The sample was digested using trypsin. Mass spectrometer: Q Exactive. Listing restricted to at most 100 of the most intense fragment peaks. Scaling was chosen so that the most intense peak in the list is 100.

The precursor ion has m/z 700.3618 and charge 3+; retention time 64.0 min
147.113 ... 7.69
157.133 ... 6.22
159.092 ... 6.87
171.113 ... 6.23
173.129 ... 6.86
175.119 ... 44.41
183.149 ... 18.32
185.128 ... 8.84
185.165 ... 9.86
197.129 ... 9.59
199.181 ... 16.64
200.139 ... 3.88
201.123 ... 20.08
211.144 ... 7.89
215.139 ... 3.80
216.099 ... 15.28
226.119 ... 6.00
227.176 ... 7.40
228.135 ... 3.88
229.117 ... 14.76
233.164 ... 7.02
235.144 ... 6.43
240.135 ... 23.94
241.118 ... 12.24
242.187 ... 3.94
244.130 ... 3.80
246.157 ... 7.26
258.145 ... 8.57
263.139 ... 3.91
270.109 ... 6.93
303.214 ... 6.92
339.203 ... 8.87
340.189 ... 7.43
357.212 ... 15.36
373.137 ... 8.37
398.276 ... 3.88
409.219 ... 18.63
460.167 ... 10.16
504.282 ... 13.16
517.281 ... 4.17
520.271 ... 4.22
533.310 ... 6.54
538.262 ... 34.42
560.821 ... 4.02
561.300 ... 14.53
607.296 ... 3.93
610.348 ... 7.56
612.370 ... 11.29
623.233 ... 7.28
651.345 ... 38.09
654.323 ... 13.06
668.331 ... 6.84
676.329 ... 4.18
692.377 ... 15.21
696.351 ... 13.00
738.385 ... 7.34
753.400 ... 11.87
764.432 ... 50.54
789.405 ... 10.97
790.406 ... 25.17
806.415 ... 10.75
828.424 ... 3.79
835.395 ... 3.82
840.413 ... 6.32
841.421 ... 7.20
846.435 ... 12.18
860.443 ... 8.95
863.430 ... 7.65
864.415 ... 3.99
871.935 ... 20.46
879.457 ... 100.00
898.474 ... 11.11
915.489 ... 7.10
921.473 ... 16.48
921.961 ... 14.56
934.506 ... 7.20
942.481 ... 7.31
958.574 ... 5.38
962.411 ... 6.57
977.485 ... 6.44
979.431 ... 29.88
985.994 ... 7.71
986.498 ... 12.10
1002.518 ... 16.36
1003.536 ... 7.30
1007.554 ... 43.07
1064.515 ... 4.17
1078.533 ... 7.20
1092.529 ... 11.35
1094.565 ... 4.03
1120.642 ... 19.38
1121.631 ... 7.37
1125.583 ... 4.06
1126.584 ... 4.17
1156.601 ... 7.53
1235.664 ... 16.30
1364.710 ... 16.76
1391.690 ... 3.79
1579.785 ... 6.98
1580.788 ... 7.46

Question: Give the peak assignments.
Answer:
* 175.119 = y1
* 199.181 = LI-CO internal
* 201.123 = EV-CO internal
* 216.099 = SQ internal
* 227.176 = LI internal
* 229.117 = EV internal
* 235.144 = VY-CO internal
* 240.135 = b2-H2O
* 241.118 = b2-NH3
* 242.187 = IK internal
* 244.130 = KD internal
* 246.157 = y2
* 258.145 = b2
* 263.139 = VY internal
* 339.203 = b3-H2O
* 340.189 = b3-NH3
* 357.212 = b3
* 373.137 = QED internal
* 409.219 = y3
* 460.167 = SQED internal
* 504.282 = y8(2+)
* 520.271 = b4
* 538.262 = y4
* 560.821 = y9(2+)
* 651.345 = y5
* 668.331 = b11(2+)
* 738.385 = y12-NH3(2+)
* 764.432 = y6
* 790.406 = y13(2+)
* 863.430 = y14-NH3(2+)
* 864.415 = b7
* 871.935 = y14(2+)
* 879.457 = y7
* 921.473 = y15(2+)
* 962.411 = b8-NH3
* 977.485 = y16-NH3(2+)
* 979.431 = b8
* 985.994 = y16(2+)
* 986.498 = y16(2+)+i
* 1007.554 = y8
* 1092.529 = b9
* 1120.642 = y9
* 1235.664 = y10
* 1364.710 = y11
* 1579.785 = y13
* 1580.788 = y13+i

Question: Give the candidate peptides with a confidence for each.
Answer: KEVYSQEDIKDLIEYAR
Chance of being right: 99%